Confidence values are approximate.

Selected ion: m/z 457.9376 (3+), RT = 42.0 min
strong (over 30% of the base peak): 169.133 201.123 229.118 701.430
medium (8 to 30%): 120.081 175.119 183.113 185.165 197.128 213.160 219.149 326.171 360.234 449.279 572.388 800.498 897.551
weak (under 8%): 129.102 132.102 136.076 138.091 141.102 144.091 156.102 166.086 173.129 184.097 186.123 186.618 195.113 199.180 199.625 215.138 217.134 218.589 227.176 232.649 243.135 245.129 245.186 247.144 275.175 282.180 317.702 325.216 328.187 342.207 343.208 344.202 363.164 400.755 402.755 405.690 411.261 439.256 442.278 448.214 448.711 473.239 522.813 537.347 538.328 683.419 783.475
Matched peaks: 175.119 -> y1 +R, 360.234 -> y3 +GK, 572.388 -> y5 +IV, 701.430 -> y6 +E, 800.498 -> y7 +V, 400.755 -> y7++, 897.551 -> y8 +P, 449.279 -> y8++, 522.813 -> y9++ +F, 229.118 -> b2 +DL, 328.187 -> b3 +V, 343.208 -> y3-NH3, 442.278 -> y4-NH3, 683.419 -> y6-H2O, 783.475 -> y7-NH3, 201.123 -> a2, 169.133 -> internal PV-CO, 185.165 -> internal LV-CO, 186.123 -> internal GK, 197.128 -> internal PV, 213.160 -> internal LV, 215.138 -> internal EI-CO, 217.134 -> internal FP-CO, 219.149 -> internal VF-CO, 243.135 -> internal EI, 245.129 -> internal FP, 247.144 -> internal VF, 326.171 -> internal PVE, 439.256 -> internal PVEI, 473.239 -> internal FPVE, 120.081 -> imm(F)
Interpretation: DLVFPVEIVGKR, 99%
Molecular formula: C64H106N16O17; Monoisotopic mass: 1370.7922 Da; Mass error: -0.9 ppm; Backbone bonds with an ion: 8 of 11; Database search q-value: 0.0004; Termini: one end was not made by the enzyme; Order not fixed by the main ion series: D1-L2, I8-V9, G10-K11

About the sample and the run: Sample conditions: organism: Alternaria alternata; material: resting conidia. The protease used was trypsin. Measured on Q Exactive.